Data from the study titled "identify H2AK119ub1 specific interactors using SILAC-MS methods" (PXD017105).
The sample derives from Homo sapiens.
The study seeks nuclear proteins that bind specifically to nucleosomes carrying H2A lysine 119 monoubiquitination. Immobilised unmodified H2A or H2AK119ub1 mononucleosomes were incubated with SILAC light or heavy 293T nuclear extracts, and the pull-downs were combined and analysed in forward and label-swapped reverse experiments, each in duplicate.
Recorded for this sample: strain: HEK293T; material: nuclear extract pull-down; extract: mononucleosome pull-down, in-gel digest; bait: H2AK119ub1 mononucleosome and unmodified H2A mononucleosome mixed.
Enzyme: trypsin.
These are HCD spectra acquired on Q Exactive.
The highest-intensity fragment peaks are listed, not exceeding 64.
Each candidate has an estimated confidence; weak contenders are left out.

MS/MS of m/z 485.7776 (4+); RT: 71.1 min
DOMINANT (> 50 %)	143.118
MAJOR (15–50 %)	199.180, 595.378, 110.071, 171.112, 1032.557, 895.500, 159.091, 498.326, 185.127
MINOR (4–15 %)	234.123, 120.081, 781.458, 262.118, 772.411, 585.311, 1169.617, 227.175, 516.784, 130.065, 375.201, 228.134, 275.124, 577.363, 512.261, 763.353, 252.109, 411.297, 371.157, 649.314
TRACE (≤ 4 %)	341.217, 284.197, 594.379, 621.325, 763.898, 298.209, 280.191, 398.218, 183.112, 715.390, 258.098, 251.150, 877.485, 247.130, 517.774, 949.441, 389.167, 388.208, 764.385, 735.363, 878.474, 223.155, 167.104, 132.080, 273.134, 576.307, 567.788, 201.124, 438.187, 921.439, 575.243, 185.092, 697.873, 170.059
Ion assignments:
- Imm-H, 110.071
- Imm-F, 120.081
- a2, 143.118
- Imm-W, 159.091
- b2, 171.112
- SL-H2O internal, 183.112
- PS internal, 185.092
- y1, 185.127
- LL-CO internal, 199.180
- SL internal, 201.124
- IH-CO internal, 223.155
- LL internal, 227.175
- IN internal, 228.134
- NF-CO internal, 234.123
- HH-CO internal, 247.130
- IH internal, 251.150
- HN internal, 252.109
- NF internal, 262.118
- HH internal, 275.124
- b3, 284.197
- y2, 298.209
- LIN internal, 341.217
- INF internal, 375.201
- IHH internal, 388.208
- HHN internal, 389.167
- FIH internal, 398.218
- y3, 411.297
- HNW internal, 438.187
- y4, 498.326
- NFIH internal, 512.261
- y8^2, 516.784
- HHNW internal, 575.243
- y9-H2O^2, 576.307
- y5-H2O, 577.363
- y9^2, 585.311
- y5, 595.378
- y11^2, 715.390
- y12-NH3^2, 763.898
- y12^2, 772.411
- y6, 781.458
- y7-H2O, 877.485
- y7, 895.500
- y8, 1032.557
- y9, 1169.617
Candidate: GLLINFIHHNWPSLLR[+10.0083]
Assignment confidence: 99%
Elemental formula: C86[13C]6H140N22[15N]4O20; Calculated mass: 1939.0820 Da; Bonds covered: 13 of 15; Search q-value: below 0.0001; Protein: DNA topoisomerase 2-alpha (TOP2A, P11388); Measured neutral mass: 1939.081 Da; Residues whose order the peaks leave open: G1-L2, F6-I7